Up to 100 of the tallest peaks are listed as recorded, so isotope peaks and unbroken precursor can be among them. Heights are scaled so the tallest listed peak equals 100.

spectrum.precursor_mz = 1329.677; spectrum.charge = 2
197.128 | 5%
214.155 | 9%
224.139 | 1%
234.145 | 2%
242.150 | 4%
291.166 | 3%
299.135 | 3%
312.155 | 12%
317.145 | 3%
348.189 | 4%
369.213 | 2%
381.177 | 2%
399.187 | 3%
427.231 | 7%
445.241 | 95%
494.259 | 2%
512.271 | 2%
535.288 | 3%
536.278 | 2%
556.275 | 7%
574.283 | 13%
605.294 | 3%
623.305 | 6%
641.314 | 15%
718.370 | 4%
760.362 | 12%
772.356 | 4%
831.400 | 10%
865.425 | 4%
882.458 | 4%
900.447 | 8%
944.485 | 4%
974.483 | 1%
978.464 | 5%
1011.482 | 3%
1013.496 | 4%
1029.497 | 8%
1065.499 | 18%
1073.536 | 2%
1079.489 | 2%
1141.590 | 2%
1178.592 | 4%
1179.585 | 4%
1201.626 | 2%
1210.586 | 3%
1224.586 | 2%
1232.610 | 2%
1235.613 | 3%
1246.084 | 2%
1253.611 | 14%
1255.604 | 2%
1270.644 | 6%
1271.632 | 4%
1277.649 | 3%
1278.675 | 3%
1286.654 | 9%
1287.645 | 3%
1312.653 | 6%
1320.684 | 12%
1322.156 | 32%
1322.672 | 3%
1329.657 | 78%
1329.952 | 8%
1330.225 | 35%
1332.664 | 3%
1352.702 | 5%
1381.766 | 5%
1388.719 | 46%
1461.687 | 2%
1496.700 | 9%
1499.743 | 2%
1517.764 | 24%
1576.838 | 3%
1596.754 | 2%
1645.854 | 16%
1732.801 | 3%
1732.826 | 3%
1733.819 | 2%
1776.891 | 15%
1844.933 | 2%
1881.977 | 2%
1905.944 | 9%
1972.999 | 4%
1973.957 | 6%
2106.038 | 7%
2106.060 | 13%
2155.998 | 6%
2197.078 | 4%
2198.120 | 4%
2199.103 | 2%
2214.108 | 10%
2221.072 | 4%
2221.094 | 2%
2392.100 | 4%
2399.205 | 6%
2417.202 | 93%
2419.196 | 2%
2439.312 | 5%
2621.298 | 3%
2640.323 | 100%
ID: QIPVDSLEMKEPIISFAWEPGGSK, probability 99%
Explained intensity: 56% | Bonds covered: 18 of 23 | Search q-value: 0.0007 | Protein: RRM domain-containing protein (NEMVEDRAFT_v1g113484, A7SCN6) | Position in protein: 387-410 | Measured neutral mass: 2657.339 Da
Annotation: [(197.128, "int PV"), (214.155, "a2"), (224.139, "b2-18"), (234.145, "y2"), (242.150, "b2"), (291.166, "y3"), (299.135, "int PGGS"), (312.155, "int PVD"), (348.189, "y4"), (399.187, "int PVDS"), (427.231, "y5-18"), (445.241, "y5"), (512.271, "int PVDSL"), (535.288, "b5-18"), (536.278, "b5-17"), (556.275, "y6-18"), (574.283, "y6"), (623.305, "b6-17"), (641.314, "int PVDSLE"), (760.362, "y7"), (831.400, "y8"), (865.425, "b8-17"), (882.458, "b8"), (978.464, "y9"), (1013.496, "b9"), (1065.499, "y10"), (1141.590, "b10"), (1178.592, "y11"), (1179.585, "y11 isotope"), (1253.611, "b11-17"), (1270.644, "b11"), (1320.684, "precursor-18^2"), (1388.719, "y13"), (1499.743, "y14-18"), (1517.764, "y14"), (1576.838, "b14-17"), (1645.854, "y15"), (1776.891, "y16"), (1881.977, "b17-17"), (1905.944, "y17"), (2106.060, "y19"), (2197.078, "b19-17"), (2214.108, "b19"), (2221.094, "y20"), (2399.205, "y22-18"), (2417.202, "y22")]

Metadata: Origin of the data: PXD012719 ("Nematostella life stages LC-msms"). The sample originates from Nematostella vectensis. The sample was digested using trypsin. The data come from Q Exactive. Where isotope peaks gave a fragment's charge, it was converted to its singly charged m/z.